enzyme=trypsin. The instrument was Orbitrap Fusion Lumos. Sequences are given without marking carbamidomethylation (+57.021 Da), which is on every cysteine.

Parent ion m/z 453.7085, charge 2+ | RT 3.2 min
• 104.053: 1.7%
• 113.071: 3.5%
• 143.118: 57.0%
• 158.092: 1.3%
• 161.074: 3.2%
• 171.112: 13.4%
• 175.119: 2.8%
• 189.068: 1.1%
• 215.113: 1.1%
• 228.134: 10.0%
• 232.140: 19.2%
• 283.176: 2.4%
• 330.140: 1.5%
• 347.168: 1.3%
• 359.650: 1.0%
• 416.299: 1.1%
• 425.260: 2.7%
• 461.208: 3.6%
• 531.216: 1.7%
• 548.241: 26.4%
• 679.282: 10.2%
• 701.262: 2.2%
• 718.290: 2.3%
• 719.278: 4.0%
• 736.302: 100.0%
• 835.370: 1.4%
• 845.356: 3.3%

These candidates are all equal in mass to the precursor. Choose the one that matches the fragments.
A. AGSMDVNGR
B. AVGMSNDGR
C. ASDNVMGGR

B, peptide AVGMSNDGR.

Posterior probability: 99%
Assigned peaks:
mz,ion
104.053,imm(M)
143.118,a_2
158.092,y_1-NH3
161.074,internal-GM-CO
171.112,b_2
175.119,y_1
189.068,internal-GM
215.113,y_2-NH3
228.134,b_3
232.140,y_2
330.140,y_3-NH3
347.168,y_3
359.650,y_7-H2O++
461.208,y_4
531.216,y_5-NH3
548.241,y_5
679.282,y_6
718.290,y_7-H2O
719.278,y_7-NH3
736.302,y_7
835.370,y_8